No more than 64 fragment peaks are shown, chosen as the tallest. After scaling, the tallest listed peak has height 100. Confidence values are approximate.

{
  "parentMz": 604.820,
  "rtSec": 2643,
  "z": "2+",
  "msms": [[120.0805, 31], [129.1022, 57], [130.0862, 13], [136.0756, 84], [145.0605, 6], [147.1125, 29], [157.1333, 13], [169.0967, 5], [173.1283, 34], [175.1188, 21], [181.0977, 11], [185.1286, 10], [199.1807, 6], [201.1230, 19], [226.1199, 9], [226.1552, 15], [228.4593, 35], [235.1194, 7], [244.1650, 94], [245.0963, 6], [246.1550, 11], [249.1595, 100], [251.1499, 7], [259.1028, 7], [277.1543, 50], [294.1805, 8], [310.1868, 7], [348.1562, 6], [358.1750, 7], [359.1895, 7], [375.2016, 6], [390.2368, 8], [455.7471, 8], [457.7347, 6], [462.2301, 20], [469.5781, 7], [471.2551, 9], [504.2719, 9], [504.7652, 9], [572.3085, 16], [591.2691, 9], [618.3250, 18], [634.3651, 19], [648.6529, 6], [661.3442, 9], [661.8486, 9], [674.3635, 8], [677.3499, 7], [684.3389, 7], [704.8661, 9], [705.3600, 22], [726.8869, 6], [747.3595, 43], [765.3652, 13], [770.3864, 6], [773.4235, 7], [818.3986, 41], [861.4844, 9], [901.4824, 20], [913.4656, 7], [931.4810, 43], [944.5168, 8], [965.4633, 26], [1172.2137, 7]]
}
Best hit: SIM[+15.9949]FNLKDPK (prob. 0.50); or SLM[+15.9949]FNLKDPK (prob. 0.50)
The sequence fits with Ile and with Leu.
Precursor neutral mass: 1207.625 Da
Ion assignments under the best match: y2 244.1650, y1-18 129.1022, a2 173.1283, imm(F) 120.0805, y1 147.1125, b8 965.4633, b2 201.1230, y2-18 226.1552, y1-17 130.0862, internal NLKD 471.2551, y7 861.4844, y8(2+) 504.7652, b5-18 591.2691, y8-64 944.5168, y3 359.1895, internal FNL 375.2016, b3 348.1562

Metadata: The sample derives from Homo sapiens. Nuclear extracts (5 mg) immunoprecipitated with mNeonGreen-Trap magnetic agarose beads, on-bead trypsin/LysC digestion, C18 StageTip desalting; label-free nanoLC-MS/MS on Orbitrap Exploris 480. Conditions of this sample: strain: HEK-293T; material: nuclear extract; extract: mNeonGreen-Trap immunoprecipitation. Enzyme used for proteolysis: trypsin. Fragment spectra were generated by HCD and measured on Orbitrap Exploris 480.